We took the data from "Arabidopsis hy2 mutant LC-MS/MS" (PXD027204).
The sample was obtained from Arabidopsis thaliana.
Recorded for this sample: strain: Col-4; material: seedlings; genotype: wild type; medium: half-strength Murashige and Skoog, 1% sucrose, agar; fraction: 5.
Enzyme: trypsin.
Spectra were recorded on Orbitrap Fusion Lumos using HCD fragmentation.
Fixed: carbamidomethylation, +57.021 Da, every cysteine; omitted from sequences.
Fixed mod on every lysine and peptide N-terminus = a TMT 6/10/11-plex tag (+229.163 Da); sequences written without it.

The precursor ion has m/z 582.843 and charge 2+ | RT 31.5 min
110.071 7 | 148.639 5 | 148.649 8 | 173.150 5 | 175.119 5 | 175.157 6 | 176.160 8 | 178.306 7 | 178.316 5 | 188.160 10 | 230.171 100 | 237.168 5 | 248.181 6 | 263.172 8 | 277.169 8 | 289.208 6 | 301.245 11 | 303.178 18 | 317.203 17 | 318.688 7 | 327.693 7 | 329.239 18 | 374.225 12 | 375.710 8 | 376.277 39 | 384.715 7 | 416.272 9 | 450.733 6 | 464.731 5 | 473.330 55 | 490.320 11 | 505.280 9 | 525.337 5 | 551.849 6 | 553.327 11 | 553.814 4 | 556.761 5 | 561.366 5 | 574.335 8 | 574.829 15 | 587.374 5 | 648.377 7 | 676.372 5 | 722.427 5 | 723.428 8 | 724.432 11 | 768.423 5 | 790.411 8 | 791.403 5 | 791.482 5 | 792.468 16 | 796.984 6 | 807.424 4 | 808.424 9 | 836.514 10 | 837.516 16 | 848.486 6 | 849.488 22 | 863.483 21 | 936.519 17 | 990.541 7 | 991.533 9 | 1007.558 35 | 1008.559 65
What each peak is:
tag ion 230.17
a1 289.21
b1 317.20
b2 374.23
y1 376.28
y2 490.32
p-NH3++ 574.34
y6 848.49
Best match: SGPGFNK, 0.90
Formula: C47[13C]8H87N11[15N]2O14
Theoretical neutral mass: 1163.6705 Da
Explained intensity: 25%
Backbone bonds with an ion: 4 of 6
Residues whose order the peaks leave open: P3-F5